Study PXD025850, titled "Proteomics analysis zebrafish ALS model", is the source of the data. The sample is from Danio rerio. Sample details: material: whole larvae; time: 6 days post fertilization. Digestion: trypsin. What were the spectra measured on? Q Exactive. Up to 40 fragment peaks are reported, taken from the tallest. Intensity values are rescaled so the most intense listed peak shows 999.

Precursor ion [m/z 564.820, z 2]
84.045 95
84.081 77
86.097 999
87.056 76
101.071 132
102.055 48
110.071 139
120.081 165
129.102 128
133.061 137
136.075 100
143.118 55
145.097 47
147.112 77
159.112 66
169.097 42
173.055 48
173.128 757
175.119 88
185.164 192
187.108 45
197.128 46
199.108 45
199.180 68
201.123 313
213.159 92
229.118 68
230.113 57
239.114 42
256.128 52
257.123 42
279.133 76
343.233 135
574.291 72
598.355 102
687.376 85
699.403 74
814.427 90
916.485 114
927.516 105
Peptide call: TVIDTPASPVK selected as M+1
Match probability: 90%
Calculated monoisotopic mass: 1126.6234 Da
Share of listed intensity explained: 65%
Neutral mass: 1127.625 Da (M+1 peak)
Residues the ladder does not order: T1-V2, P6-S8, P9-V10
Identified fragments:
86.097: L/I immonium
173.128: a2
201.123: b2
185.164: internal-VI-CO
343.233: y3
129.102: y1-H2O
927.516: y9
598.355: y6
213.159: internal-VI
814.427: y8
84.081: K-NH3 immonium
147.112: y1
699.403: y7
229.118: internal-ID
256.128: internal-PAS
197.128: internal-PV
199.108: internal-TP
169.097: internal-PA